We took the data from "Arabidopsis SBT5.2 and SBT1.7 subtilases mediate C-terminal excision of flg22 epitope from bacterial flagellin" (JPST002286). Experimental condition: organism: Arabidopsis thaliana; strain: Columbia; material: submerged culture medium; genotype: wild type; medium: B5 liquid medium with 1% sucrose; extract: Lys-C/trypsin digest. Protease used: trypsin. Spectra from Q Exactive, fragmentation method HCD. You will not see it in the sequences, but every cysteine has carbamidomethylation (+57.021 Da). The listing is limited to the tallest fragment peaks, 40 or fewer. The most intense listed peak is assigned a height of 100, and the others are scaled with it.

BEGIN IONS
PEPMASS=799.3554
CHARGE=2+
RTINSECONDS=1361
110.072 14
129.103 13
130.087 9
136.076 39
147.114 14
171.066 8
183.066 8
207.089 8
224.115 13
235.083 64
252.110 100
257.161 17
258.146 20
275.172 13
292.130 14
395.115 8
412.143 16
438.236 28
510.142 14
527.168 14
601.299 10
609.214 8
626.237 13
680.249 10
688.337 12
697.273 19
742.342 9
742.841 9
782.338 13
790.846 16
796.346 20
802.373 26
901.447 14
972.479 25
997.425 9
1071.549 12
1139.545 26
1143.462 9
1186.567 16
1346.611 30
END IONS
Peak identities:
147.114 → y1
275.172 → y2
438.236 → y3
601.299 → y4
688.337 → y5
802.373 → y6
901.447 → y7
972.479 → y8
1071.549 → y9
1186.567 → y10
1346.611 → y11
742.342 → y12²⁺
252.110 → b2
412.143 → b3
527.168 → b4
626.237 → b5
697.273 → b6
796.346 → b7
997.425 → b9
129.103 → y1-H2O
130.087 → y1-NH3
257.161 → y2-H2O
258.146 → y2-NH3
235.083 → b2-NH3
395.115 → b3-NH3
510.142 → b4-NH3
609.214 → b5-NH3
680.249 → b6-NH3
1143.462 → b10-NH3
224.115 → a2
790.846 → prec-NH3²⁺
292.130 → YQ internal
110.072 → H immonium
136.076 → Y immonium
742.841 → y12²⁺ isotope
Best match: NHCDVAVNSYYQK
Confidence in the match: 99%
Cleavages seen: 12 of 12 | Precursor neutral mass: 1596.696 Da | Order not shown by the fragments: none